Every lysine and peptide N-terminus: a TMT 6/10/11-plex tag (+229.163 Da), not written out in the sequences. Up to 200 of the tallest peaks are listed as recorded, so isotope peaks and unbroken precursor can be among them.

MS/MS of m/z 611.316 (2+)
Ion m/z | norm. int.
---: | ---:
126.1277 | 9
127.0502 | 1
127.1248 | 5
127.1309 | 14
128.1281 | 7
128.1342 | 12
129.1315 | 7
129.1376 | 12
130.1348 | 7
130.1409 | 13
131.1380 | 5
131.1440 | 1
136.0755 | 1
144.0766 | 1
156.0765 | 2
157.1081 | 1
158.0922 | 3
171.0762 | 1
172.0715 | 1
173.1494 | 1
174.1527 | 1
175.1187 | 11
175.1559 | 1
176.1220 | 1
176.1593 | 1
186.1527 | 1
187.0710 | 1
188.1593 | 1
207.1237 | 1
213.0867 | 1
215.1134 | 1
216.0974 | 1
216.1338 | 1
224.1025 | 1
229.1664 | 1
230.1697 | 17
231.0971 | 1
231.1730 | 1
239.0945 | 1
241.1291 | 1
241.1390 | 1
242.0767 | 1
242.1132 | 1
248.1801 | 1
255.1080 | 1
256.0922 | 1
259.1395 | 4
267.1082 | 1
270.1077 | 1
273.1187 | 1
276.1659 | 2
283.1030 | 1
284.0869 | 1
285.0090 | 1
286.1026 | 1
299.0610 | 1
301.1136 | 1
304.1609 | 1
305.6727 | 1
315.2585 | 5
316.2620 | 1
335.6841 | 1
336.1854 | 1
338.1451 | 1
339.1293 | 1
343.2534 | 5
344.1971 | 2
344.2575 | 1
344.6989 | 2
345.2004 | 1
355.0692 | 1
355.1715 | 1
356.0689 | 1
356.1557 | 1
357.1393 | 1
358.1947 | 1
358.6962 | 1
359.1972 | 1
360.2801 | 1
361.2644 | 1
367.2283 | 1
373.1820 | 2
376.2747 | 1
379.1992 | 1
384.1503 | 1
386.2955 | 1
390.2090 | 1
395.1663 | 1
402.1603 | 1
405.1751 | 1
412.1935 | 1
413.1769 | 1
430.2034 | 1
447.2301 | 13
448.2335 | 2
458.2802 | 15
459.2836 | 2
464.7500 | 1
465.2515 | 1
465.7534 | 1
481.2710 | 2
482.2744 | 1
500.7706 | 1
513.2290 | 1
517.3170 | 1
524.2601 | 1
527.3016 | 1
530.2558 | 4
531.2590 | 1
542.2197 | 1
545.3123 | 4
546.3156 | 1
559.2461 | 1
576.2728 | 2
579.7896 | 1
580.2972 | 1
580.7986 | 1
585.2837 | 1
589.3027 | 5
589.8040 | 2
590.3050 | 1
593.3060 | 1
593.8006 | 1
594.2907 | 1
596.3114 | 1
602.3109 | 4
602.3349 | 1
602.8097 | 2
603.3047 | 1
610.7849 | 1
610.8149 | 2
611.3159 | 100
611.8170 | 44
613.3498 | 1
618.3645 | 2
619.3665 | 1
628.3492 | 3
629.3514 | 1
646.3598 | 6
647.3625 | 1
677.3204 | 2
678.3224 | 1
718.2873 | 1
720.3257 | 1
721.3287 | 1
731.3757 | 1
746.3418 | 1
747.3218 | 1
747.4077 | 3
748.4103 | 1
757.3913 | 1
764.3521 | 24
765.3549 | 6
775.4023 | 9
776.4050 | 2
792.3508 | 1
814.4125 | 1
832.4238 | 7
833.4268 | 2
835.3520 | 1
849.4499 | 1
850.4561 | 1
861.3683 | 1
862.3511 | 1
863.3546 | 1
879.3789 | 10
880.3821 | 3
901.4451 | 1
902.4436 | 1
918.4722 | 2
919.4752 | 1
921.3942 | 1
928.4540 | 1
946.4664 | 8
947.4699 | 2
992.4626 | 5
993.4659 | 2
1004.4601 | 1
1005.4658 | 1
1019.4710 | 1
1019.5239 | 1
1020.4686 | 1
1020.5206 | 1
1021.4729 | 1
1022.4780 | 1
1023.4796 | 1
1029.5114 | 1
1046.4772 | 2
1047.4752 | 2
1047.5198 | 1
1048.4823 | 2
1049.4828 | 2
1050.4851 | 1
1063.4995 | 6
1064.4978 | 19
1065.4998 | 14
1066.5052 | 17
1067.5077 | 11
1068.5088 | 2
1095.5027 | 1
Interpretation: LDSTEGNTR
Match probability: 99%
Other contenders: none close
Modified residues: only the fixed ones
Formula: C46[13C]4H85N14[15N]O20
Matched intensity: 73%
Bond coverage: 8 of 8
Taxon: Drosophila melanogaster
Neutral mass: 1220.617 Da
Residues the ladder does not order: none
What each peak is: reporter 126.1277 | reporter 127.1248 | reporter 127.1309 | reporter 128.1281 | reporter 128.1342 | reporter 129.1315 | reporter 129.1376 | reporter 130.1348 | reporter 130.1409 | reporter 131.1380 | reporter 131.1440 | GN-CO internal 144.0766 | y1-H2O 157.1081 | y1-NH3 158.0922 | GN internal 172.0715 | y1 175.1187 | y1 isotope 176.1220 | EG internal 187.0710 | TE-H2O internal 213.0867 | y4-H2O++ 215.1134 | NT internal 216.0974 | tag ion 230.1697 | TE internal 231.0971 | tag ion isotope 231.1730 | GNT-H2O internal 255.1080 | y2-NH3 259.1395 | GNT internal 273.1187 | y2 276.1659 | EGN-H2O internal 283.1030 | EGN internal 301.1136 | a1 315.2585 | a1 isotope 316.2620 | b1 343.2534 | b1 isotope 344.2575 | y3-NH3 373.1820 | y3 390.2090 | TEGN internal 402.1603 | y4-NH3 430.2034 | y4 447.2301 | y4 isotope 448.2335 | b2 458.2802 | b2 isotope 459.2836 | a3 517.3170 | b3-H2O 527.3016 | b3 545.3123 | b3 isotope 546.3156 | y5-NH3 559.2461 | y5 576.2728 | precursor-H2O++ 602.3109 | precursor-H2O++ isotope 602.8097 | precursor++ 611.3159 | precursor++ isotope 611.8170 | a4 618.3645 | a4 isotope 619.3665 | b4-H2O 628.3492 | b4-H2O isotope 629.3514 | b4 646.3598 | b4 isotope 647.3625 | y6 677.3204 | y6 isotope 678.3224 | y7-H2O 746.3418 | y7-NH3 747.3218 | a5 747.4077 | a5 isotope 748.4103 | b5-H2O 757.3913 | y7 764.3521 | y7 isotope 765.3549 | b5 775.4023 | b5 isotope 776.4050 | b6-H2O 814.4125 | b6 832.4238 | b6 isotope 833.4268 | y8-H2O 861.3683 | y8-NH3 862.3511 | y8-NH3 isotope 863.3546 | y8 879.3789 | y8 isotope 880.3821 | a7 918.4722 | a7 isotope 919.4752 | b7-H2O 928.4540 | b7 946.4664 | b7 isotope 947.4699 | a8 1019.5239 | a8 isotope 1020.5206 | b8-H2O 1029.5114 | b8 1047.5198

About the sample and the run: Species of origin: Drosophila melanogaster. Experimental condition: run type: fraction series; strain: w1118; material: thorax (skeletal muscle), male; mixed conditions: age 1 week and 8 weeks; fraction: 3. Cleavage enzyme: trypsin. How were the spectra acquired? On Orbitrap Fusion, using HCD.